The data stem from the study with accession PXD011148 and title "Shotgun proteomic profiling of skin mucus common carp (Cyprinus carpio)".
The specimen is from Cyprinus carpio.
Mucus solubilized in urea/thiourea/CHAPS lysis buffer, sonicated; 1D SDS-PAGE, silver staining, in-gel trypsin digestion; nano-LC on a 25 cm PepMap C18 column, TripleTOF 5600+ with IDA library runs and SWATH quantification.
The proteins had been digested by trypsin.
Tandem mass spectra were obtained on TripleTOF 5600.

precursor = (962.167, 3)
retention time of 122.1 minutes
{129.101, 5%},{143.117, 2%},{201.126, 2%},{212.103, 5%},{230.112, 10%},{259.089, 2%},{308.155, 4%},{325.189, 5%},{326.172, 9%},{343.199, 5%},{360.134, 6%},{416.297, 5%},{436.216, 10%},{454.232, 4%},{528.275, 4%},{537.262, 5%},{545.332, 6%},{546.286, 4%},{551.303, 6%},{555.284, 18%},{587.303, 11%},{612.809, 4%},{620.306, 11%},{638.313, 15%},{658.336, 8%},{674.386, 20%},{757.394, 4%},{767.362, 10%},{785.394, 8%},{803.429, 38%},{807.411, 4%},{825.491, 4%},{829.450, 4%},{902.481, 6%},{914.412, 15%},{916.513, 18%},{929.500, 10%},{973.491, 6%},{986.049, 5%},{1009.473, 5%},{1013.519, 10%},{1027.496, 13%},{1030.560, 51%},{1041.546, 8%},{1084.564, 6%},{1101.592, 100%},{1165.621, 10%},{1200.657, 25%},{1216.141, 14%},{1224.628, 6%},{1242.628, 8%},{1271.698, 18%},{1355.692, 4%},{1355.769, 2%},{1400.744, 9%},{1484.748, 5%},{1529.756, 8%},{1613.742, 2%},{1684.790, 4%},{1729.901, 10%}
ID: [Gln->pyro-Glu]-QLTQTTEEIKSLEEAVANLEEELRK (99%)
PTMs: cyclisation to pyroglutamate on the N-terminus; Matched intensity: 83%; Protein's organism: Cyprinus carpio; Measured neutral mass: 2883.479 Da; Order taken from the database: Q1-T3, T6-E8, L23-K25
Fragment assignments: 129.101 = y1-H2O | 308.155 = b3-H2O | 325.189 = int(LTQ-H2O) | 326.172 = b3 | 343.199 = int(LTQ) | 416.297 = y3 | 436.216 = b4-H2O | 454.232 = b4 | 537.262 = b5-H2O | 545.332 = y4 | 551.303 = y9++ | 555.284 = b5 | 612.809 = b11-H2O++ | 638.313 = b6-H2O | 674.386 = y5 | 767.362 = b7-H2O | 803.429 = y6 | 807.411 = b14++ | 914.412 = b8 | 916.513 = y7 | 929.500 = y16++ | 986.049 = y17++ | 1009.473 = b9-H2O | 1013.519 = y8-NH3 | 1027.496 = b9 | 1030.560 = y8 | 1041.546 = b19++ | 1084.564 = y9-NH3 | 1101.592 = y9 | 1165.621 = y20++ | 1200.657 = y10 | 1216.141 = y21++ | 1224.628 = b11-H2O | 1242.628 = b11 | 1271.698 = y11 | 1355.692 = b12 | 1400.744 = y12 | 1484.748 = b13 | 1529.756 = y13 | 1729.901 = y15